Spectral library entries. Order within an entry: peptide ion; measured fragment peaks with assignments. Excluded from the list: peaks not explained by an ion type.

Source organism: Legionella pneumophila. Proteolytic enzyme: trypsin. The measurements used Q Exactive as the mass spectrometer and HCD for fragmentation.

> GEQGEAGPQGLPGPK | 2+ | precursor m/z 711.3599
  (101.072 : 18) = Q immonium
  (129.103 : 5) = y1-H2O
  (201.087 : 6) = internal-EA
  (244.166 : 8) = y2
  (301.187 : 7) = y3
  (398.240 : 100) = y4
  (483.184 : 5) = b5-H2O
  (501.195 : 5) = b5
  (554.221 : 7) = b6-H2O
  (568.347 : 14) = y6
  (793.458 : 32) = y8
  (850.480 : 69) = y9
  (921.517 : 53) = y10
Confidence: 98%

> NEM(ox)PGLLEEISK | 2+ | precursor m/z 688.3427
  (129.103 : 9) = y1-H2O
  (147.113 : 8) = y1
  (199.181 : 75) = internal-LL-CO
  (201.124 : 6) = internal-IS
  (216.098 : 12) = a2
  (226.083 : 10) = b2-H2O
  (227.176 : 23) = internal-LL
  (234.145 : 16) = y2
  (243.134 : 6) = internal-LE
  (244.093 : 38) = b2
  (327.130 : 15) = b3-CH4SO
  (373.118 : 12) = b3-H2O
  (391.129 : 35) = b3
  (476.275 : 9) = y4
  (493.284 : 10) = y9²⁺
  (605.315 : 11) = y5
  (639.337 : 13) = internal-PGLLEE
  (656.345 : 7) = prec-CH4SO²⁺
  (718.399 : 15) = y6
  (888.506 : 12) = y8
  (985.559 : 100) = y9
  (1132.596 : 6) = y10
Confidence: 99%

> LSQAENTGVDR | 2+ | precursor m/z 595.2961
  (101.072 : 44) = Q immonium
  (102.056 : 10) = E immonium
  (173.129 : 20) = a2
  (175.119 : 29) = y1
  (183.113 : 9) = b2-H2O
  (201.124 : 18) = b2
  (216.098 : 29) = internal-SQ
  (287.136 : 10) = internal-SQA
  (290.146 : 14) = y2
  (311.172 : 17) = b3-H2O
  (446.237 : 28) = y4
  (486.232 : 31) = y9-H2O²⁺
  (547.285 : 21) = y5
  (661.328 : 42) = y6
  (772.359 : 8) = y7-H2O
  (790.371 : 55) = y7
  (861.408 : 100) = y8
  (972.440 : 10) = y9-NH3
  (989.469 : 16) = y9
  (1076.499 : 17) = y10
Confidence: 99%

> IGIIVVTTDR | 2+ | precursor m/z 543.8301
  (143.118 : 9) = a2
  (171.113 : 22) = b2
  (175.119 : 22) = y1
  (185.165 : 16) = internal-IV-CO
  (199.181 : 13) = internal-II-CO
  (213.160 : 11) = internal-IV
  (227.175 : 11) = internal-II
  (284.197 : 66) = b3
  (383.265 : 17) = internal-GIIV
  (492.241 : 27) = y4
  (591.310 : 75) = y5
  (690.378 : 100) = y6
  (786.443 : 10) = y7-NH3
  (803.462 : 66) = y7
  (973.568 : 28) = y9
Confidence: 99%

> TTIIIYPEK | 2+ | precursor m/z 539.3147
  (129.102 : 68) = y1-H2O
  (130.086 : 37) = y1-NH3
  (136.076 : 20) = Y immonium
  (147.113 : 26) = y1
  (175.108 : 36) = a2
  (185.092 : 20) = b2-H2O
  (199.180 : 19) = internal-II-CO
  (203.103 : 33) = b2
  (227.103 : 11) = internal-PE
  (227.175 : 18) = internal-II
  (298.176 : 31) = b3-H2O
  (373.208 : 100) = y3
  (536.271 : 42) = y4
  (649.356 : 36) = y5
  (762.440 : 45) = y6
  (875.524 : 32) = y7
Confidence: 99%